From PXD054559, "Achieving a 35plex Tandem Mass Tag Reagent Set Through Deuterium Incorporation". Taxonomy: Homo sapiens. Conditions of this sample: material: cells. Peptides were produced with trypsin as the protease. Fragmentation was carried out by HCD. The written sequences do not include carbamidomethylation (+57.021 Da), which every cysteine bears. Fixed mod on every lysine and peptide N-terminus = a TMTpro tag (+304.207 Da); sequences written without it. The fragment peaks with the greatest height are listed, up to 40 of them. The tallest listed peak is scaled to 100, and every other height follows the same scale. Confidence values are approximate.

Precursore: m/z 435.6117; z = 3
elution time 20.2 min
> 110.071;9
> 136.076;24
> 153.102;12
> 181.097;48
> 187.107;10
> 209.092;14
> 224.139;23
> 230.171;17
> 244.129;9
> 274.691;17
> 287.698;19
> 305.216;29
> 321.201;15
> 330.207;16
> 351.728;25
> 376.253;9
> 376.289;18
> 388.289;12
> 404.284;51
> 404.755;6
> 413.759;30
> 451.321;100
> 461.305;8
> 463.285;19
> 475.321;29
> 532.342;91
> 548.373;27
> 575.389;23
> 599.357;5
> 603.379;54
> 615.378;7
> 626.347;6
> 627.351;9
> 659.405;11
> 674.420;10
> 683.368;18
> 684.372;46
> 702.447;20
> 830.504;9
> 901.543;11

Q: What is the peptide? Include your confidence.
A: VAGAAT(-h2o)PK [0.90]

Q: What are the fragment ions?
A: [(451.321, "y1"), (532.342, "b3"), (603.379, "b4"), (404.284, "b1"), (181.097, "internal T(-h2o)P"), (305.216, "intact tag"), (475.321, "b2"), (548.373, "y2"), (351.728, "y4++"), (575.389, "a4"), (702.447, "y4"), (376.289, "a1"), (274.691, "y2++"), (153.102, "internal T(-h2o)P-CO"), (901.543, "y7"), (674.420, "b5"), (830.504, "y6")]

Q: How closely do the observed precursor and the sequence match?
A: Computed m/z 435.6109, giving +1.8 ppm error.

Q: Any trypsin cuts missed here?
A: It has none.

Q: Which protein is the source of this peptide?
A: Histone H1.3 (H1-3, P16402), residues 142 to 149.